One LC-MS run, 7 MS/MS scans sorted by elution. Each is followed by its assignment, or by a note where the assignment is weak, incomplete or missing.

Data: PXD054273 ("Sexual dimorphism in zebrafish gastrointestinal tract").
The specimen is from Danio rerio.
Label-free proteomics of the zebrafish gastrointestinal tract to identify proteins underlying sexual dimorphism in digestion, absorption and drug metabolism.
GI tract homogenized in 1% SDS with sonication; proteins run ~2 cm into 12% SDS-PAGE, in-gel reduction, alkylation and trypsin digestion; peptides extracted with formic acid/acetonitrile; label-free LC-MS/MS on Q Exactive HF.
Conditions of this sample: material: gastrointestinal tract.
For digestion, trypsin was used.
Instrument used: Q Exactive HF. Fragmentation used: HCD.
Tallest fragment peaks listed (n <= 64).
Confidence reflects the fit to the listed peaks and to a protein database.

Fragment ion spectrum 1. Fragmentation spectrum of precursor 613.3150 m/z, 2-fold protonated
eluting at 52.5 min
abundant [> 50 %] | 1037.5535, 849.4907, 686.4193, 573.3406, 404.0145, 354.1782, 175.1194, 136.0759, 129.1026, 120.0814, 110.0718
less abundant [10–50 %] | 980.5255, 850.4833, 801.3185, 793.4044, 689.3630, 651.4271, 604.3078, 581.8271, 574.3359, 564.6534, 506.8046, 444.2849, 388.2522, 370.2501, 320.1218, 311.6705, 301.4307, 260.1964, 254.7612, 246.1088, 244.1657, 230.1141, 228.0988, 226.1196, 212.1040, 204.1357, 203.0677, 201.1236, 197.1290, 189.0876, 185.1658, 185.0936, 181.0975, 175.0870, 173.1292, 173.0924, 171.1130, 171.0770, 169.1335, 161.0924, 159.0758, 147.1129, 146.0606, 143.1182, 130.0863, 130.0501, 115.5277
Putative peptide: TSGMYLGEIVR - 0.99
PTMs: none
Chemical formula: C53H88N14O17S
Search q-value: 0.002
Organism: Danio rerio
Residues whose order the peaks leave open: T1-S2, G7-V10
Fragment ions: [(175.1194, "y1"), (573.3406, "y5"), (686.4193, "y6"), (849.4907, "y7"), (980.5255, "y8"), (1037.5535, "y9"), (189.0876, "b2"), (246.1088, "b3"), (370.2501, "y3-NH3"), (171.0770, "b2-H2O"), (228.0988, "b3-H2O"), (161.0924, "a2"), (604.3078, "p-H2O++"), (136.0759, "Imm-Y")]

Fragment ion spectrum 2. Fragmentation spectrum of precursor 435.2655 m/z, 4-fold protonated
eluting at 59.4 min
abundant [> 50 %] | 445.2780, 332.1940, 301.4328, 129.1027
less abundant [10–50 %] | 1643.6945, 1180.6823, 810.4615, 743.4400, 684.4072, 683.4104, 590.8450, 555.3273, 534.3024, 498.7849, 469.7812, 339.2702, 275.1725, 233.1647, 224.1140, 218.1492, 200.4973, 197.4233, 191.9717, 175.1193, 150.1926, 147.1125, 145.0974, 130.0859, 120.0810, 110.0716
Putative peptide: LEKPQRPFLAILGGAK - 0.99
PTMs: none
Chemical formula: C81H136N22O20
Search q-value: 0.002
Organism: Danio rerio
Residues whose order the peaks leave open: L1-K3, P4-F8
Fragment ions: [(147.1125, "y1"), (218.1492, "y2"), (275.1725, "y3"), (332.1940, "y4"), (445.2780, "y5"), (684.4072, "y13++"), (498.7849, "b8++"), (555.3273, "b9++"), (1180.6823, "b10"), (590.8450, "b10++"), (129.1027, "y1-H2O"), (130.0859, "y1-NH3"), (120.0810, "Imm-F")]

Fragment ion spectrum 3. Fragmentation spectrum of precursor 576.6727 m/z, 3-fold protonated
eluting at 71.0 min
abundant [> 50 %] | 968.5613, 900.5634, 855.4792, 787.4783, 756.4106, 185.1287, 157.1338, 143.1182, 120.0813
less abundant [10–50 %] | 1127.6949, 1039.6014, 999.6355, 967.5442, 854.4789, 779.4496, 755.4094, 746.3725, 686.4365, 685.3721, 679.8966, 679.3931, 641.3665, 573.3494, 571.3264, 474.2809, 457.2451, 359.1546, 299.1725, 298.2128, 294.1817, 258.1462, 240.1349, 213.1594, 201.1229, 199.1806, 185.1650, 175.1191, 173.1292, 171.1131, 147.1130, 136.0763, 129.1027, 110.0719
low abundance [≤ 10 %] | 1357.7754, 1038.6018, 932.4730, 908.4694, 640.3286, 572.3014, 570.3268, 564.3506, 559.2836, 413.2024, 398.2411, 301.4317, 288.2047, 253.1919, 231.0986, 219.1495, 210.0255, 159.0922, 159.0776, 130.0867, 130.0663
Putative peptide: VASITEQVLTLVNK(cam)R - 0.75
Fragment ions: [(175.1191, "y1"), (474.2809, "y3"), (573.3494, "y4"), (686.4365, "y5"), (787.4783, "y6"), (900.5634, "y7"), (999.6355, "y8"), (1127.6949, "y9"), (564.3506, "y9++"), (1357.7754, "y11"), (679.3931, "y11++"), (779.4496, "y13++"), (171.1131, "b2"), (258.1462, "b3"), (240.1349, "b3-H2O"), (143.1182, "a2"), (359.1546, "internal-TEQ"), (679.8966, "y11++ M+1")]

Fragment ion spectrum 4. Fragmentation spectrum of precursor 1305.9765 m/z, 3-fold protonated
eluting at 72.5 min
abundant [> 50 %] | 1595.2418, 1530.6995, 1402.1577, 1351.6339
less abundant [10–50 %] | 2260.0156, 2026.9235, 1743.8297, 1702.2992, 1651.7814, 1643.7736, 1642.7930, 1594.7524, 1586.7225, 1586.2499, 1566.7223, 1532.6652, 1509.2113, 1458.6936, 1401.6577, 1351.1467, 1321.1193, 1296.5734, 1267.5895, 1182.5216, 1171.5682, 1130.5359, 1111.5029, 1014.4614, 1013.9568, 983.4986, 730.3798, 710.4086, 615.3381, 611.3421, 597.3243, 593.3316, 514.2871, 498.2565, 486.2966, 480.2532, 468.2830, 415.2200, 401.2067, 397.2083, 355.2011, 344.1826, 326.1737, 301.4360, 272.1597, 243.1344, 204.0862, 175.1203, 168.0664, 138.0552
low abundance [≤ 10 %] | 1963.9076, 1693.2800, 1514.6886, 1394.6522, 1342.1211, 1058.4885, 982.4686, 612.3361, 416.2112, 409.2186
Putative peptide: LETAVTIGDTITPAC(cam)LPEAGYVLPHNAPC(cam)YVTGW(ox)GR - 0.30
Fragment ions: [(175.1203, "y1"), (1014.4614, "y8"), (1111.5029, "y9"), (1182.5216, "y10"), (1296.5734, "y11"), (1530.6995, "y13"), (1643.7736, "y14"), (1130.5359, "y20++"), (1351.1467, "y24++"), (1401.6577, "y25++"), (1594.7524, "y29++"), (243.1344, "b2"), (344.1826, "b3"), (415.2200, "b4"), (514.2871, "b5"), (615.3381, "b6"), (1342.1211, "y24-H2O++"), (1586.2499, "y29-NH3++"), (1642.7930, "y30-NH3++"), (1693.2800, "y31-NH3++"), (326.1737, "b3-H2O"), (397.2083, "b4-H2O"), (597.3243, "b6-H2O"), (710.4086, "b7-H2O"), (983.4986, "b10-H2O"), (486.2966, "a5"), (272.1597, "internal-TAV"), (401.2067, "internal-ETAV"), (1402.1577, "y25++ M+1"), (1595.2418, "y29++ M+1")]

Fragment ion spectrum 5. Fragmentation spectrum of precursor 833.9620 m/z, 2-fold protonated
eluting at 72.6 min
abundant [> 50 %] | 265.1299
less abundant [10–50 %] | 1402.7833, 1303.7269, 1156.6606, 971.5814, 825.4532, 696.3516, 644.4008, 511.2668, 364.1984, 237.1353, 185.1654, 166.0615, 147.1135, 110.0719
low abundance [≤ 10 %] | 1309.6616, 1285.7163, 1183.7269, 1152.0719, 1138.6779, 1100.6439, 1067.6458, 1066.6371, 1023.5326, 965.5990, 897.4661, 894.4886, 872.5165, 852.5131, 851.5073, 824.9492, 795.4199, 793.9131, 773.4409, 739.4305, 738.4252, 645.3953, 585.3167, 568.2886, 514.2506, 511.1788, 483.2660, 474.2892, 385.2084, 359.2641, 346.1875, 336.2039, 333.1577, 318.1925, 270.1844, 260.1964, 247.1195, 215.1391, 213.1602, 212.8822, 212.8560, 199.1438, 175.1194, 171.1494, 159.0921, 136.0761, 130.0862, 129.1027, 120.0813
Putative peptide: (fo)-HVVFGQVVEGLDVIK - 0.90
PTMs: formylation on the N-terminus
Chemical formula: C77H123N19O22
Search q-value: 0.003
Organism: Danio rerio
Residues whose order the peaks leave open: G10-L11
Fragment ions: [(147.1135, "y1"), (260.1964, "y2"), (359.2641, "y3"), (474.2892, "y4"), (644.4008, "y6"), (773.4409, "y7"), (872.5165, "y8"), (971.5814, "y9"), (1156.6606, "y11"), (1303.7269, "y12"), (1402.7833, "y13"), (166.0615, "b1"), (265.1299, "b2"), (364.1984, "b3"), (511.2668, "b4"), (568.2886, "b5"), (696.3516, "b6"), (795.4199, "b7"), (894.4886, "b8"), (1023.5326, "b9"), (129.1027, "y1-H2O"), (130.0862, "y1-NH3"), (1285.7163, "y12-H2O"), (247.1195, "b2-H2O"), (346.1875, "b3-H2O"), (237.1353, "a2"), (336.2039, "a3"), (824.9492, "p-H2O++"), (825.4532, "p-NH3++"), (171.1494, "internal-VV-CO"), (185.1654, "internal-VI-CO"), (199.1438, "internal-VV"), (213.1602, "internal-VI"), (333.1577, "internal-FGQ"), (385.2084, "internal-VVEG"), (110.0719, "Imm-H"), (120.0813, "Imm-F")]

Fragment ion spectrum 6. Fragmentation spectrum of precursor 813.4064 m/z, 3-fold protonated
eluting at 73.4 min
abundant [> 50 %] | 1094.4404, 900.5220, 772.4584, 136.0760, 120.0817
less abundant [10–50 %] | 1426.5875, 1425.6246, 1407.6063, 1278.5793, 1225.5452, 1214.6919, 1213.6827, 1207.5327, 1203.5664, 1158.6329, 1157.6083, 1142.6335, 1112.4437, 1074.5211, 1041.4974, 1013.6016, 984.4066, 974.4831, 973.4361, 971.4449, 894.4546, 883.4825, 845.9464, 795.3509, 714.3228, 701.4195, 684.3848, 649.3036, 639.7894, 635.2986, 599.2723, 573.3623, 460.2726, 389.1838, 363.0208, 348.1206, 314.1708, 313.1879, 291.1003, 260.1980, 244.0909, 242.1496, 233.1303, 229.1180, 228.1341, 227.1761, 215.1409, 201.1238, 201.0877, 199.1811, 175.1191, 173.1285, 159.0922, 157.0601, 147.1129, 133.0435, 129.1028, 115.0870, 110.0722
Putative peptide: EGDSTELHDQIAELQAQIAELK - 0.99
PTMs: none
Chemical formula: C103H168N28O40
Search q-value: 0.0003
Organism: Danio rerio
Residues whose order the peaks leave open: E1-D9, A19-E20
Fragment ions: [(147.1129, "y1"), (260.1980, "y2"), (460.2726, "y4"), (573.3623, "y5"), (701.4195, "y6"), (772.4584, "y7"), (900.5220, "y8"), (1013.6016, "y9"), (1142.6335, "y10"), (1213.6827, "y11"), (984.4066, "b9"), (1112.4437, "b10"), (1225.5452, "b11"), (1425.6246, "b13"), (129.1028, "y1-H2O"), (684.3848, "y6-NH3"), (883.4825, "y8-NH3"), (1094.4404, "b10-H2O"), (1207.5327, "b11-H2O"), (1278.5793, "b12-H2O"), (639.7894, "b12-H2O++"), (1407.6063, "b13-H2O"), (201.0877, "internal-AE"), (242.1496, "internal-QI"), (313.1879, "internal-QIA"), (314.1708, "internal-IAE"), (110.0722, "Imm-H"), (1214.6919, "y11 M+1")]

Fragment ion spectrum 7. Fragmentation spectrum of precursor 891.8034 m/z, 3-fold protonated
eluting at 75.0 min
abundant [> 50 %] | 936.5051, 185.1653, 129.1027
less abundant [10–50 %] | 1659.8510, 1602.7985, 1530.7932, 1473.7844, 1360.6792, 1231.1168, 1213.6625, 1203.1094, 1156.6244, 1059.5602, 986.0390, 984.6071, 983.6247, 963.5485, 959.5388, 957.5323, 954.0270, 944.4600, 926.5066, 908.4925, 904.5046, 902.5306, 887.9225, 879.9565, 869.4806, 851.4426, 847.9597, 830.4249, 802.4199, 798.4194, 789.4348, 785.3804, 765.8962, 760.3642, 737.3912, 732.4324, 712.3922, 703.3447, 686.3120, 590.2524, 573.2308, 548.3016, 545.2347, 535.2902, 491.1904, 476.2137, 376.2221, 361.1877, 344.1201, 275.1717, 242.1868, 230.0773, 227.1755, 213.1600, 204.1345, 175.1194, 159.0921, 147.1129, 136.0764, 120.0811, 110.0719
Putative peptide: VINDNFVIVEGLM(ox)STVH(cam)AITATQK - 0.70
Fragment ions: [(147.1129, "y1"), (275.1717, "y2"), (376.2221, "y3"), (548.3016, "y5"), (732.4324, "y7"), (926.5066, "y8"), (1213.6625, "y11"), (1360.6792, "y12"), (1473.7844, "y13"), (737.3912, "y13++"), (1530.7932, "y14"), (765.8962, "y14++"), (1659.8510, "y15"), (830.4249, "y15++"), (879.9565, "y16++"), (936.5051, "y17++"), (986.0390, "y18++"), (1059.5602, "y19++"), (1231.1168, "y22++"), (213.1600, "b2"), (703.3447, "b6"), (802.4199, "b7"), (129.1027, "y1-H2O"), (908.4925, "y8-H2O"), (798.4194, "y15-CH4SO++"), (847.9597, "y16-CH4SO++"), (904.5046, "y17-CH4SO++"), (686.3120, "b6-NH3"), (785.3804, "b7-NH3"), (185.1653, "a2"), (230.0773, "internal-ND"), (344.1201, "internal-NDN"), (361.1877, "internal-NFV"), (476.2137, "internal-DNFV"), (491.1904, "internal-NDNF"), (110.0719, "Imm-H"), (120.0811, "Imm-F")]